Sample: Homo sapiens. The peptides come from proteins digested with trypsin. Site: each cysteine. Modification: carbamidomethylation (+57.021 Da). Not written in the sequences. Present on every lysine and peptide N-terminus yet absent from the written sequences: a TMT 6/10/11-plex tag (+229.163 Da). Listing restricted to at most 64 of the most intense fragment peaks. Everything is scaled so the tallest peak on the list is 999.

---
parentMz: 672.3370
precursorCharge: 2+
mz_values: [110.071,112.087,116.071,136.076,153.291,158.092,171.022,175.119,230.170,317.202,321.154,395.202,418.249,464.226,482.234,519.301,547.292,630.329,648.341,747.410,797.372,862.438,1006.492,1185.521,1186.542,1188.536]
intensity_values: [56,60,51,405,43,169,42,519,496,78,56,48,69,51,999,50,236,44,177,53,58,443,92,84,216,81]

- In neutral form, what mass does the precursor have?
  Multiplying (m/z − 1.00728) by 2 gives a neutral mass of 1342.659 Da.

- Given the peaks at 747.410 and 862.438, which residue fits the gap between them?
  Here the gap is 115.028, a match for aspartate (D) with its residue mass of 115.027.

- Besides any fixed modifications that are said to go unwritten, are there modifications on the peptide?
  The answer is no.

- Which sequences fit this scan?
  * STETVDSGYR, probability 99%

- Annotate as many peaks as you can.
  482.234 = y4, 175.119 = y1, 230.170 = cleaved tag, 862.438 = b6, 136.076 = immonium Y, 547.292 = b3, 648.341 = b4, 158.092 = y1-NH3, 1006.492 = b8, 317.202 = b1, 418.249 = b2, 112.087 = immonium R-NH3, 797.372 = y7, 321.154 = y2-NH3, 747.410 = b5, 464.226 = y4-H2O, 519.301 = a3, 395.202 = y3, 630.329 = b4-H2O

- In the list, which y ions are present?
  y1, y3, y4 and y7.

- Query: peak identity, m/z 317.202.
  The peak at m/z 317.202 is b1: the first residue (S), charge 1+.

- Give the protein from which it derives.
  Axin-2 (AXIN2, Q9Y2T1), residues 263 to 272.

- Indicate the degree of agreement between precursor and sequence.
  Compared with the calculated m/z (672.3357), the error amounts to +2.0 ppm.